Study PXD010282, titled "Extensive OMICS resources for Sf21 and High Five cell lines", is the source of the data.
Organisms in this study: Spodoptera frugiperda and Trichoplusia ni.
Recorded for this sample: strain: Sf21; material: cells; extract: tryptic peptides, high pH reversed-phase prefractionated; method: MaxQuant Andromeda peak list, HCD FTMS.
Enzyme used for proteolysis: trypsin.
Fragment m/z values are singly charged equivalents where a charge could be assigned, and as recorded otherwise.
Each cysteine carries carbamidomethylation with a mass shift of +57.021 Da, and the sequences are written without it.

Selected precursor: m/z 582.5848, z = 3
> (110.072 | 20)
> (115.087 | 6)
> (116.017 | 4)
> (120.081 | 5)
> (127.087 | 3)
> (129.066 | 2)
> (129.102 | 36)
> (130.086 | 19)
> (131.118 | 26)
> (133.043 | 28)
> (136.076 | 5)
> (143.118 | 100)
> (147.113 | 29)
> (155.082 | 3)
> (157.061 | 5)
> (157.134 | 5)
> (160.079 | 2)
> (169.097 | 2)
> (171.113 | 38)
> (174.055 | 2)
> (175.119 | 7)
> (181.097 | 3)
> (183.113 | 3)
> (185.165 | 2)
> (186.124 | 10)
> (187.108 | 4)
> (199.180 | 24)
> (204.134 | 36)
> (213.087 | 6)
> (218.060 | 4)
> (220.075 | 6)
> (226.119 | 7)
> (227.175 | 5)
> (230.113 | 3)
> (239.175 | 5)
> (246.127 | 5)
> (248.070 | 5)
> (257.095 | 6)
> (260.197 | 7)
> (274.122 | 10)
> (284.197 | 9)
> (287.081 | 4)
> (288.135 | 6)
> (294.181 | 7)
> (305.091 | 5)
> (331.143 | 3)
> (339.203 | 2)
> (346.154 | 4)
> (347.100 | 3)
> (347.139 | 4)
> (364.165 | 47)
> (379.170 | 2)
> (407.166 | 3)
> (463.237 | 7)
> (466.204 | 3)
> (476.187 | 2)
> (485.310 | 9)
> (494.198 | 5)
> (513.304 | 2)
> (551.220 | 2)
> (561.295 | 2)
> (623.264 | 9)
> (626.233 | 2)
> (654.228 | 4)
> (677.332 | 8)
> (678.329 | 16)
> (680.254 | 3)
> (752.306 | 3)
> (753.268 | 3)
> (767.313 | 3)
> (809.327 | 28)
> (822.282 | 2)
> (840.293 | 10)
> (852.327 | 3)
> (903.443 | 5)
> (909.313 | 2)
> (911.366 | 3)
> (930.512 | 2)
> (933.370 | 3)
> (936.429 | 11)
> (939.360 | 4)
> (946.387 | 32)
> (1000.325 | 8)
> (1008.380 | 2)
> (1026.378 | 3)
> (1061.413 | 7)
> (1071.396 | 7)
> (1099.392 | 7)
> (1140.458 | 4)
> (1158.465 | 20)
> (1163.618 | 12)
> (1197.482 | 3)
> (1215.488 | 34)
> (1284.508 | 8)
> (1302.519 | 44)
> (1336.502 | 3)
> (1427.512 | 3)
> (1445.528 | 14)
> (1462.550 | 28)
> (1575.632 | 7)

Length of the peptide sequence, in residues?
The peptide has 16 residues.

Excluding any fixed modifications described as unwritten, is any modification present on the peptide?
No, none to report.

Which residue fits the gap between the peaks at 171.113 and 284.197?
Taking the difference yields 113.084, in agreement with leucine or isoleucine (L/I), residue mass 113.084.

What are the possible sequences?
GLLCSGPDHGECVCGK, 0.99

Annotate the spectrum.
110.072 -> imm(H) | 127.087 -> int GP-CO | 129.102 -> y1-H2O | 130.086 -> y1-NH3 | 133.043 -> imm(C(cam)) | 143.118 -> a2 | 147.113 -> y1 | 155.082 -> int GP | 171.113 -> b2 | 186.124 -> y2-H2O | 187.108 -> y2-NH3 | 199.180 -> int LL-CO | 204.134 -> y2 | 213.087 -> int PD | 218.060 -> int CG | 220.075 -> int CS-CO | 227.175 -> int LL | 246.127 -> int LC-CO | 248.070 -> int CS | 274.122 -> int LC | 284.197 -> b3 | 287.081 -> int CSG-H2O | 305.091 -> int CSG | 346.154 -> y3-H2O | 347.100 -> int GEC | 347.139 -> y3-NH3 | 364.165 -> y3 | 407.166 -> int GPDH | 463.237 -> y4 | 623.264 -> y5 | 752.306 -> y6 | 809.327 -> y7 | 946.387 -> y8 | 1061.413 -> y9 | 1140.458 -> y10-H2O | 1158.465 -> y10 | 1197.482 -> y11-H2O | 1215.488 -> y11 | 1284.508 -> y12-H2O | 1302.519 -> y12 | 1445.528 -> y13-NH3 | 1462.550 -> y13 | 1575.632 -> y14

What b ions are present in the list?
b2 and b3.

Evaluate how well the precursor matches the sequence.
-0.3 ppm, based on a calculated m/z of 582.5850.